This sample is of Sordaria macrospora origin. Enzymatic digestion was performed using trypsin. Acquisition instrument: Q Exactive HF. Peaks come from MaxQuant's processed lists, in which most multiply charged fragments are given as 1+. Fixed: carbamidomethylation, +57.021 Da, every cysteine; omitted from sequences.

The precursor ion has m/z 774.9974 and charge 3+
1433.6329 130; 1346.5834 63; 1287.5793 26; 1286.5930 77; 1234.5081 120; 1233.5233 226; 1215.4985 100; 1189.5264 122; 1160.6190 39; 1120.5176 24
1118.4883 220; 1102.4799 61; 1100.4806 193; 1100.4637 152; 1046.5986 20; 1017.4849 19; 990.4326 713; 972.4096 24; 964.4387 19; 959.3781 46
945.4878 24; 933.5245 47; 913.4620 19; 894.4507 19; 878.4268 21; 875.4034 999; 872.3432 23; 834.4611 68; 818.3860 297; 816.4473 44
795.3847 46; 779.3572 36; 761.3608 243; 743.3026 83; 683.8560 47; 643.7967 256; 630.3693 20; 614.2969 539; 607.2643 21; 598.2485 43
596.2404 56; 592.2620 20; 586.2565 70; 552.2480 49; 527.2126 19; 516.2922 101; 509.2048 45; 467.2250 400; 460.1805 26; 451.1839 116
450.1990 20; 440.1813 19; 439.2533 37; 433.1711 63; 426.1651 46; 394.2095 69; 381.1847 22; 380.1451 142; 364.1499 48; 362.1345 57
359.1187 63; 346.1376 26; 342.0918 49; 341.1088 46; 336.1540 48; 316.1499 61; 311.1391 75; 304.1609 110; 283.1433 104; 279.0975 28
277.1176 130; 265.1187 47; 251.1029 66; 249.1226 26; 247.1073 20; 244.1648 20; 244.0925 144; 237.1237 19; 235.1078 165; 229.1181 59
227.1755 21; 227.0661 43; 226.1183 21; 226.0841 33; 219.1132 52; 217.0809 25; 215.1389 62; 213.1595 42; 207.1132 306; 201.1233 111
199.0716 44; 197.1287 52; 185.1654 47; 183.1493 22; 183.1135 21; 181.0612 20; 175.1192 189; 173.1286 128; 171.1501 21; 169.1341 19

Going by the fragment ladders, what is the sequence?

Taking the precursor at m/z 774.9974 with its charge of 3+, we get a neutral mass of 2321.970 Da.

y ladder from the C-terminus, baseline water + proton = 19.018:
y1 175.1192: +156.1014 = R
y2 304.1609: +129.0417 = E
y3 467.2250: +163.0641 = Y
y4 614.2969: +147.0719 = F
y5 761.3608: +147.0639 = F
y6 818.3860: +57.0252 = G
y7 875.4034: +57.0174 = G
y8 990.4326: +115.0292 = D
y9 1118.4883: +128.0557 = Q
y10 1233.5233: +115.0350 = D
y12 1433.6329: +200.1096 = a mass that would fit L/I + S, or T + V
Mass difference, last y ion to MH+: 889.34 = a gap (residues unknown)

With a proton (1.007) as the starting point, the b ladder from the N-terminus reads:
b2 235.1078: +234.1005 = a mass that would fit A + Y, or F + S, or H + P
b3 336.1540: +101.0462 = T
b4 451.1839: +115.0299 = D

The complement of y 1433.6329 lies 439.17 from b 451.1839: a gap (residues unknown)

Combined: (234.1005 Da)TD(439.17 Da)(200.1096 Da)DQDGGFFYER. These steps give only the mass of each gap.

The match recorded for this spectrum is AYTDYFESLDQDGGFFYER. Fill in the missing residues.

The gap of 234.1005 is AY, calculated 234.100.
The gap of 439.17 is YFE, calculated 439.174.
The gap of 200.1096 is SL, calculated 200.116.
The peptide's calculated mass is 2321.975 Da.

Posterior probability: 99%
Matched peaks: int. SL-28 at 173.1286, y1 at 175.1192, int. SL-18 at 183.1135, int. TD-18 at 199.0716, int. SL at 201.1233, a2 at 207.1132, int. TD at 217.0809, int. LD at 229.1181, b2 at 235.1078, int. YT-28 at 237.1237, int. DQ at 244.0925, int. YT-18 at 247.1073, int. FE-28 at 249.1226, int. DY-28 at 251.1029, int. YT at 265.1187, int. FE at 277.1176, int. DY at 279.0975, int. YF-28 at 283.1433, y2 at 304.1609, int. YF at 311.1391, int. SLD at 316.1499, b3 at 336.1540, int. FES-18 at 346.1376, int. DQD at 359.1187, int. YTD-18 at 362.1345, int. FES at 364.1499, int. YTD at 380.1451, y5^2 at 381.1847, int. DYF at 426.1651, b4-18 at 433.1711, int. YFE at 440.1813, y3-17 at 450.1990, b4 at 451.1839, y3 at 467.2250, int. TDYF at 527.2126, b5-18 at 596.2404, y4 at 614.2969, b6-18 at 743.3026, y5 at 761.3608, y6 at 818.3860, b7-18 at 872.3432, y7 at 875.4034, b8-18 at 959.3781, y8-18 at 972.4096, y8 at 990.4326, y9-18 at 1100.4806, y9 at 1118.4883, y10-18 at 1215.4985, y10 at 1233.5233, y12 at 1433.6329